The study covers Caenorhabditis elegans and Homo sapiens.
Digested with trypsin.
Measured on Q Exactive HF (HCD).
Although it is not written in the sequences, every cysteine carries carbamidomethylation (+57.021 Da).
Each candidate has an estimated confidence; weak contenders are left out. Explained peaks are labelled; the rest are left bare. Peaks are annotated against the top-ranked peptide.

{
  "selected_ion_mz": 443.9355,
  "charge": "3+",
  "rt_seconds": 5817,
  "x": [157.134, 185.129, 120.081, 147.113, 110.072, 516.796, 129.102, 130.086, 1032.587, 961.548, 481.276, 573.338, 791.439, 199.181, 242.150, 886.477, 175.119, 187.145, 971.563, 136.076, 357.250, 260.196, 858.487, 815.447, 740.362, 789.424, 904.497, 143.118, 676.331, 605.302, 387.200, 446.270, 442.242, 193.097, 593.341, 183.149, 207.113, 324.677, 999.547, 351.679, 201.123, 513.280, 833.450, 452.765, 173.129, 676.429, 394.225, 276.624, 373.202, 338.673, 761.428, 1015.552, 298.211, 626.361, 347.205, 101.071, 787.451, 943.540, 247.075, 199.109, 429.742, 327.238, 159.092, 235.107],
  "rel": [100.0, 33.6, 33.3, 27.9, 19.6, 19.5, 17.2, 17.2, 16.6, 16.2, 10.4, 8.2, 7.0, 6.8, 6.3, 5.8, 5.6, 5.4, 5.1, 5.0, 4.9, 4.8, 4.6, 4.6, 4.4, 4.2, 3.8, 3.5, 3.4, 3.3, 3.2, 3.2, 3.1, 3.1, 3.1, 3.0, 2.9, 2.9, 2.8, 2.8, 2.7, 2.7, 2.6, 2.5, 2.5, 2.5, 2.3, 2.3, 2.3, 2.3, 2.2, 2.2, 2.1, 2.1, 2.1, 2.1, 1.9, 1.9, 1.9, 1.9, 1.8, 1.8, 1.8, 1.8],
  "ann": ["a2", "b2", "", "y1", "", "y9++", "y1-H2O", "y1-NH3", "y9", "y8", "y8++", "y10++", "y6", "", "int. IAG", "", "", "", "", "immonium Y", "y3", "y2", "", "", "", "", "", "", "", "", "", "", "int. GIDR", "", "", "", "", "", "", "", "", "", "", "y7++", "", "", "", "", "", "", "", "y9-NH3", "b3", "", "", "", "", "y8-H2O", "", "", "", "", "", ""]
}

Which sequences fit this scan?
AIIAGIDRYPLK
Probability: 0.99